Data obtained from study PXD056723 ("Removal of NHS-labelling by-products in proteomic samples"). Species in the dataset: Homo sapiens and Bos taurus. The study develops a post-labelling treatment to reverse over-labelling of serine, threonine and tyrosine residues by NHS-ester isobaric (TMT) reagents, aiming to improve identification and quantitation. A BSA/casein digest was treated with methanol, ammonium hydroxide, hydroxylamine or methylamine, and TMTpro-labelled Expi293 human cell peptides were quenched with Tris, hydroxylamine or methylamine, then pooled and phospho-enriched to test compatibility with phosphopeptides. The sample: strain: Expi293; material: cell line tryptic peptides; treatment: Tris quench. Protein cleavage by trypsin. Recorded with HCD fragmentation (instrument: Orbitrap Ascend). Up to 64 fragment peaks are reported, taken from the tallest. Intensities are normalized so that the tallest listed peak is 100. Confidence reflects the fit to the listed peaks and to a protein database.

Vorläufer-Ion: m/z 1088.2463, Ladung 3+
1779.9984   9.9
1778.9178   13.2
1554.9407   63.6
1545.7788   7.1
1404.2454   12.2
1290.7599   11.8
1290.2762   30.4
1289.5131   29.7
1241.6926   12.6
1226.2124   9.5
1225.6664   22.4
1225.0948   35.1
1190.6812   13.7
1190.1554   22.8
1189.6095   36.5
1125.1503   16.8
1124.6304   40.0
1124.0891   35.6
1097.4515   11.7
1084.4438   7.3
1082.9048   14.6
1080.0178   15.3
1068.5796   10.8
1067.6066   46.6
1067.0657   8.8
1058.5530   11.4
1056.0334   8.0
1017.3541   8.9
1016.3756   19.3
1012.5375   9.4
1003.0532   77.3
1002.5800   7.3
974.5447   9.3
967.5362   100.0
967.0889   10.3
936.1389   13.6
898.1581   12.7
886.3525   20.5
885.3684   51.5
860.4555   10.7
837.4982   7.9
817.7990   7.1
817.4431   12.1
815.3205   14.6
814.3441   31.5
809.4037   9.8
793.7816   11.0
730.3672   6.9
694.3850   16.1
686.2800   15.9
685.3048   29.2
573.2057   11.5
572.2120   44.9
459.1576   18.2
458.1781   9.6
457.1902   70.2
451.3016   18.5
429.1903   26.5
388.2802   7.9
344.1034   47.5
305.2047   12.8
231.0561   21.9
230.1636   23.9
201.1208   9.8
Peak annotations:
694.3850	y3+
837.4982	y6++
1067.6066	y10++
344.1034	b3+
457.1902	b4+
572.2120	b5+
685.3048	b6+
814.3441	b7+
885.3684	b8+
429.1903	a4+
Top candidate: [Acetyl]-ADDIDIEAMLEAPYK[TMTpro]K[TMTpro]DENK[TMTpro] - 0.90
Elemental formula: C125[13C]21H235N27[15N]6O47S | Monoisotopic mass: 3261.7260 Da | Intensity explained: 27% | Measured neutral mass: 3261.717 Da | Stretches of unproven order: A1-D3, M9-L10, E11-Y14, K15-D17, E18-K20